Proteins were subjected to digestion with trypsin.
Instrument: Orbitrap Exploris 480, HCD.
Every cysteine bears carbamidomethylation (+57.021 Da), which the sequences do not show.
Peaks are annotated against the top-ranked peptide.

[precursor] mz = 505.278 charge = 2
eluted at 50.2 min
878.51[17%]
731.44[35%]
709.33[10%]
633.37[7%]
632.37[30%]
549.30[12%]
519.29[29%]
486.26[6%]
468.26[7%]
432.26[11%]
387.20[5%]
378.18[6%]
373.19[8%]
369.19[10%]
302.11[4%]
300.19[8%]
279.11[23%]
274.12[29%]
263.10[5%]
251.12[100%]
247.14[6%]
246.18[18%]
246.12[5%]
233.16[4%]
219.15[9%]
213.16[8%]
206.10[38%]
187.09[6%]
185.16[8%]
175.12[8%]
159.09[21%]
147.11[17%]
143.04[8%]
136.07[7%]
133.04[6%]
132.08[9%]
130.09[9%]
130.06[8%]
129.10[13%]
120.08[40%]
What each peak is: 147.11 -> y1 +K, 246.18 -> y2 +V, 432.26 -> y3 +W, 519.29 -> y4 +S, 632.37 -> y5 +I, 731.44 -> y6 +V, 878.51 -> y7 +F, 279.11 -> b2 +MF, 378.18 -> b3 +V, 129.10 -> y1-H2O, 130.09 -> y1-NH3, 251.12 -> a2, 185.16 -> internal VI-CO, 213.16 -> internal VI, 219.15 -> internal FV-CO, 246.12 -> internal SW-CO, 247.14 -> internal FV, 274.12 -> internal SW, 300.19 -> internal VIS, 369.19 -> internal ISW-H2O, 373.19 -> internal SWV, 387.20 -> internal ISW, 486.26 -> internal VISW, 120.08 -> immonium F, 159.09 -> immonium W
First choice: MFVISWVK
Match probability: 0.99
Modifications: none
Matched intensity: 77%
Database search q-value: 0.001
Measured neutral mass: 1008.541 Da